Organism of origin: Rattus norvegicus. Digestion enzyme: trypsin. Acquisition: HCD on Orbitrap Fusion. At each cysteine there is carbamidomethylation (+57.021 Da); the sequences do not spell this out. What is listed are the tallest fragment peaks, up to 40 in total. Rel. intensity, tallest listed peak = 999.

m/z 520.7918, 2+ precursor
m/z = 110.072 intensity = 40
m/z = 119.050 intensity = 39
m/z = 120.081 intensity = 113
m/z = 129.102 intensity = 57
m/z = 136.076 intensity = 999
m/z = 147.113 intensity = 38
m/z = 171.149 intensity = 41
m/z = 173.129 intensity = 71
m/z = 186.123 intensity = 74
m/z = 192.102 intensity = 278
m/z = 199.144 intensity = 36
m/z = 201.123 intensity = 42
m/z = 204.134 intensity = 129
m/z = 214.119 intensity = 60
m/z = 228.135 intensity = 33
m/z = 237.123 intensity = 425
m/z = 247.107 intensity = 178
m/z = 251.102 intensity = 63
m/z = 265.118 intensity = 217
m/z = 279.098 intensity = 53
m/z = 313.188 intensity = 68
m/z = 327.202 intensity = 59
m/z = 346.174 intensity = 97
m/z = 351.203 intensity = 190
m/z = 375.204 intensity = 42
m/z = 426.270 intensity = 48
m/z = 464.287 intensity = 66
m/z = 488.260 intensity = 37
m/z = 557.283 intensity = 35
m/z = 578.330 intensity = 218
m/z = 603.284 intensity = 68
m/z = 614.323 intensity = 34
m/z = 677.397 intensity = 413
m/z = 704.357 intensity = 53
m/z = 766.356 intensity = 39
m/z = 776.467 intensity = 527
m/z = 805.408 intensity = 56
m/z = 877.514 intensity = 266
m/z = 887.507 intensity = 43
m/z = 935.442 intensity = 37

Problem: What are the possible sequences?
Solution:
* YTVVNLFGK (prob. 0.99)

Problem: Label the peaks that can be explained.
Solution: 147.113: y1 +K; 204.134: y2 +G; 351.203: y3 +F; 464.287: y4 +L; 578.330: y5 +N; 677.397: y6 +V; 776.467: y7 +V; 877.514: y8 +T; 265.118: b2 +YT; 129.102: y1-H2O; 186.123: y2-H2O; 247.107: b2-H2O; 346.174: b3-H2O; 237.123: a2; 171.149: int VV-CO; 173.129: int TV-CO; 199.144: int VV; 201.123: int TV; 214.119: int VN; 228.135: int NL; 313.188: int VVN; 327.202: int VNL; 375.204: int NLF; 426.270: int VVNL; 120.081: Imm-F; 136.076: Imm-Y

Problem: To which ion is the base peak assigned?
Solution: Identity of m/z 136.076: Imm-Y - the immonium ion of tyrosine.